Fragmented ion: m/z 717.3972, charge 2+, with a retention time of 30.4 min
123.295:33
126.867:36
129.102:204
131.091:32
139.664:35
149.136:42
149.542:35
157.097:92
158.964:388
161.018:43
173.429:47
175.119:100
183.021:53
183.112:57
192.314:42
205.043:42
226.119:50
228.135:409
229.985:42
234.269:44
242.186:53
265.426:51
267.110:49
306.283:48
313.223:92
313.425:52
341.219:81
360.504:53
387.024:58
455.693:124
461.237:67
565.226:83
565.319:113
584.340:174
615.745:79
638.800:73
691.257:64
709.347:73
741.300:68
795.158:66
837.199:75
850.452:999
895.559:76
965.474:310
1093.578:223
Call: GVAIKDPSTPHGVR, confident, 99%
Intensity explained: 57%; Bond coverage: 7 of 13; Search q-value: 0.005; Neutral mass: 1432.780 Da; Order not fixed by the main ion series: G1-V2, P7-T9, P10-V13
Fragment assignments: 129.10 = a2, 157.10 = b2, 175.12 = y1, 228.14 = b3, 242.19 = int(IK), 313.22 = a4, 341.22 = b4, 565.32 = y5, 584.34 = b6, 850.45 = y8, 965.47 = y9, 1093.58 = y10

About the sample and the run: Enzyme used for proteolysis: trypsin. Run on Q Exactive HF.